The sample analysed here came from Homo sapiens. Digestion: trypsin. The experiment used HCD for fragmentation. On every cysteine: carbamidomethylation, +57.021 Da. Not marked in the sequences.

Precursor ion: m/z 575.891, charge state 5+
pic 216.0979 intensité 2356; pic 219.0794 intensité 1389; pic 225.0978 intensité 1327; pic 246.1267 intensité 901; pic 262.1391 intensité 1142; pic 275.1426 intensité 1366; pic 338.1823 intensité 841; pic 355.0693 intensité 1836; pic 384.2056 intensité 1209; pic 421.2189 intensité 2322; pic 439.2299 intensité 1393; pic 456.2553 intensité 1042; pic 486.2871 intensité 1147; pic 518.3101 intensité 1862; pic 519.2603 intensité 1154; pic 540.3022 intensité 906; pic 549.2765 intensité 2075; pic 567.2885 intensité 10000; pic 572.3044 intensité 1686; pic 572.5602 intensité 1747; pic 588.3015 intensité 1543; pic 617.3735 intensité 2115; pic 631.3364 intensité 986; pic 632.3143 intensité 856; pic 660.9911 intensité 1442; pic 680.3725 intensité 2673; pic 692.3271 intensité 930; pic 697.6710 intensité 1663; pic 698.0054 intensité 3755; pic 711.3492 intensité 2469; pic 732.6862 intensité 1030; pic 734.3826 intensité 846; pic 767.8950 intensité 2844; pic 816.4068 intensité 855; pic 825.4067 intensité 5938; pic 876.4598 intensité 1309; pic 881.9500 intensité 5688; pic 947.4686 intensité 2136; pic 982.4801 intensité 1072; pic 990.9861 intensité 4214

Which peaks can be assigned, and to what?
262.1391 y2
631.3364 y10(2+)
711.3492 y11(2+)
767.8950 y12(2+)
825.4067 y13(2+)
881.9500 y14(2+)
588.3015 y14(3+)
947.4686 y15(2+)
990.9861 y16(2+)
660.9911 y16(3+)
732.6862 y18(3+)
225.0978 b2
338.1823 b3
439.2299 b4
567.2885 b5
680.3725 b6
384.2056 b7(2+)
816.4068 y13-H2O(2+)
549.2765 b5-H2O
275.1426 b5-H2O(2+)
216.0979 SQ internal
219.0794 SM internal

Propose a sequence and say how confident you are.
HSLTQISQSMLDLCDEKLKEKEDK (confident, 99%)

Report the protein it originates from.
Transcription initiation factor TFIID subunit 1-like (TAF1L, Q8IZX4), residues 1483 to 1506; the same sequence is also encoded elsewhere (other genes: 1).

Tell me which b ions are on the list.
b2, b3, b4, b5, b6 and b7.

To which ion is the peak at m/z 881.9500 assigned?
Identity of m/z 881.9500: y14(2+) - the last 14 residues (LDLCDEKLKEKEDK), charge 2+.

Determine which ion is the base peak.
The m/z 567.2885 peak is b5, meaning the first 5 residues (HSLTQ), charge 1+.